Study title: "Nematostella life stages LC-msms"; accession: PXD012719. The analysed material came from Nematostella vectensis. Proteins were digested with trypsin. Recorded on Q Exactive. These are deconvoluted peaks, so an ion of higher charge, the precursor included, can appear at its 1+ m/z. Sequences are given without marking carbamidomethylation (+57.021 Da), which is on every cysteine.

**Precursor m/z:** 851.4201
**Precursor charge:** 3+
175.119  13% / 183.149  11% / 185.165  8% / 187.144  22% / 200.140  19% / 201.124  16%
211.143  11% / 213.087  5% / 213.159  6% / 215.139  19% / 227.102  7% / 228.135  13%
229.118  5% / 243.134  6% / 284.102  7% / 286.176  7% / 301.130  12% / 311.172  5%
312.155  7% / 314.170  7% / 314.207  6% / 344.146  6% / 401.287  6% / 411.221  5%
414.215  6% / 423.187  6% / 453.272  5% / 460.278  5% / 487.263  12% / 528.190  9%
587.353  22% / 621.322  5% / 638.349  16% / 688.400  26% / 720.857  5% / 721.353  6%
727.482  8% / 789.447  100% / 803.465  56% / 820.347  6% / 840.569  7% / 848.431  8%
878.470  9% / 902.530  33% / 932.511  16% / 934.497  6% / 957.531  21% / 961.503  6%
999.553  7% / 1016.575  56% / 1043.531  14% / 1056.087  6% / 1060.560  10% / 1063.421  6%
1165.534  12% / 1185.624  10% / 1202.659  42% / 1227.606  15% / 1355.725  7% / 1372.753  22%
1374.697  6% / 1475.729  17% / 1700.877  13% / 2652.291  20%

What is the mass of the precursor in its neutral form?
By the relation M = (m/z − 1.00728) × 3, M is 2551.238 Da.

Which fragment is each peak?
ion	m/z
y1	175.12
y3	401.29
y5	587.35
y6	688.40
y7	789.45
y8	902.53
y9	1016.58
y10	1202.66
y12	1372.75
b2	215.14
b3	286.18
b8	820.35
y9-NH3	999.55
y10-NH3	1185.62
y12-NH3	1355.73
b10-H2O	1063.42
a2	187.14
internal-NI-CO	200.14
internal-TV	201.12
internal-NI	228.14
internal-EL	243.13
internal-WN	301.13
internal-LWN	414.22

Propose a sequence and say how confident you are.
TLATCSADCTVGLWNITTGELLR
Probability correct: 0.99

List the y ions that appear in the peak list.
y1, y3, y5, y6, y7, y8, y9, y10 and y12.